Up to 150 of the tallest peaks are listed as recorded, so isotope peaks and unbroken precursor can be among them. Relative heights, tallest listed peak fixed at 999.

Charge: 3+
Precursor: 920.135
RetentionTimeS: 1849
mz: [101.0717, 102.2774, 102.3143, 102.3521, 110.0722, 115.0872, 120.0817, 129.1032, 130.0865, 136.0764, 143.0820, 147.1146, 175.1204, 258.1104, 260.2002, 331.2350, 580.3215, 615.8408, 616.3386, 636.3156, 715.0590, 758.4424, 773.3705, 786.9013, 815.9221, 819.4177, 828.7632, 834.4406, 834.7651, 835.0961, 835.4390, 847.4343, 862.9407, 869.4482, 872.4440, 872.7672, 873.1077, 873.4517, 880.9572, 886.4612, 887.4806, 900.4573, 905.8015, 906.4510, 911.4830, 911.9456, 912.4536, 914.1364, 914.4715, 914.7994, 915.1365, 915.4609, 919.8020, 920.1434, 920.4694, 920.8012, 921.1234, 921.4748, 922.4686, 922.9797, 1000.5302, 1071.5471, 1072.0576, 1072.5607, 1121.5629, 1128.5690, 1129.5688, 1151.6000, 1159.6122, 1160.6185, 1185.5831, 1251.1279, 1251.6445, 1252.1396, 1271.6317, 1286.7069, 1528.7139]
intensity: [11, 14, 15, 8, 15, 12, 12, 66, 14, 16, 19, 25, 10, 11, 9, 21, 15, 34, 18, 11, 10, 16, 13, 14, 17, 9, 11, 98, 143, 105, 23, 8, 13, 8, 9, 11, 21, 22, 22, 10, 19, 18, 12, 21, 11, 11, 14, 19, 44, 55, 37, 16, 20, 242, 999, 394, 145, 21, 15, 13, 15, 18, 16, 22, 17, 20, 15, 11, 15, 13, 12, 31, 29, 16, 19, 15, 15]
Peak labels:
101.0717  immonium Q
115.0872  a2
120.0817  immonium F
129.1032  y1-H2O
130.0865  y1-NH3
143.0820  b2
147.1146  y1
258.1104  b3
260.2002  y2
331.2350  y3
580.3215  y11++
615.8408  y12++
616.3386  y12++ isotope
758.4424  y7
815.9221  y16++
872.7672  y24+++
873.1077  y24+++ isotope
886.4612  b8
887.4806  y8
914.1364  prec-H2O+++
914.4715  prec-NH3+++
914.7994  prec-NH3+++ isotope
915.1365  prec-NH3+++ 2nd isotope
1071.5471  y20++
1072.0576  y20++ isotope
1072.5607  y20++ 2nd isotope
1128.5690  b10
1129.5688  b10 isotope
1159.6122  y11
1160.6185  y11 isotope
1185.5831  b11
1251.1279  y23++
1528.7139  b14
Top candidate: AADPFDLRIEGPMDAGSKEGQLEALK
How sure: 90%
Alternatives: none close
Elemental formula: C119H192N32O41S
Calculated monoisotopic mass: 2757.3643 Da
Matched intensity: 21%
Bonds covered: 13 of 25
Source protein: methylaspartate ammonia-lyase (DEACI_0128, A0A8S0WDS4)
Protein positions: 264-289
Residues the ladder does not order: P4-D6, L7-R8, I9-E10, P12-D14, G16-K18, G20-E23

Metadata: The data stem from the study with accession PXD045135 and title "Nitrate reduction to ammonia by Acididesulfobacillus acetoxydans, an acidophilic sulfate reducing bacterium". Species: Acididesulfobacillus acetoxydans. Recorded for this sample: strain: DSM 29876; material: cells; medium: anoxic basal medium with glycerol and yeast extract; time: mid-exponential phase; treatment: sulfate as electron acceptor (20 mM sulfate). Digestion enzyme: trypsin. Instrument: Orbitrap Exploris 480, HCD.